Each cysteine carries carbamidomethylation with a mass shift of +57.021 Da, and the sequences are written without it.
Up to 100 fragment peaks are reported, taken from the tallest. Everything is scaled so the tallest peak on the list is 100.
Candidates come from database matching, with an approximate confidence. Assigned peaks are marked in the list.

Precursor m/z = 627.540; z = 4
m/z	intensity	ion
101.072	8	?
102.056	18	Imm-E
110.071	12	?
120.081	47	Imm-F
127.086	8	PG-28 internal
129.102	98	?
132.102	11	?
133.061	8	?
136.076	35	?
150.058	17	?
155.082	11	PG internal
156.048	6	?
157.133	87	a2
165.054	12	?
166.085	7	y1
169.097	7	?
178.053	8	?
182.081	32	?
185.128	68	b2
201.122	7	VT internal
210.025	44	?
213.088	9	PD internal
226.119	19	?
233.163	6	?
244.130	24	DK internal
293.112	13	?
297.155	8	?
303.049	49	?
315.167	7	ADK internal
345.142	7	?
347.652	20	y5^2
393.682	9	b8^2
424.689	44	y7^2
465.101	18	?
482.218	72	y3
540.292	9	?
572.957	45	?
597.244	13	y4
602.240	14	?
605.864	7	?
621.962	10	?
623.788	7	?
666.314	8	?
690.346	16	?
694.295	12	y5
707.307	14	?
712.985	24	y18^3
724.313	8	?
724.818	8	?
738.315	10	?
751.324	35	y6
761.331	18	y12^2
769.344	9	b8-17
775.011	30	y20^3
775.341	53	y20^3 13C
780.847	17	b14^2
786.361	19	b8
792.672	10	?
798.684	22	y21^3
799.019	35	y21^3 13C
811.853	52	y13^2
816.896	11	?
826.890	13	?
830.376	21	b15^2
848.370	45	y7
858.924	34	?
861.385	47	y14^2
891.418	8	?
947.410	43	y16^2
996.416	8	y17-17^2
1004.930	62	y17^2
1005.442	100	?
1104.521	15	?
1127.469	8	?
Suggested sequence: LAADKDGN[Deamidated]VTCEREVPGPDCRF, strong
Molecular formula: C103H163N31O38S2; Theoretical neutral mass: 2506.1217 Da; Intensity explained: 56%; Bonds covered: 15 of 21

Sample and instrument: Species of origin: Homo sapiens. The sample: material: prefrontal cortex, sarkosyl-insoluble filament extract; clinical group: FTLD-TDP type C; extract: sarkosyl-insoluble, chymotrypsin digest; fraction: 1. Enzyme: chymotrypsin. For these measurements the instrument was Q Exactive Plus and fragmentation was done by HCD.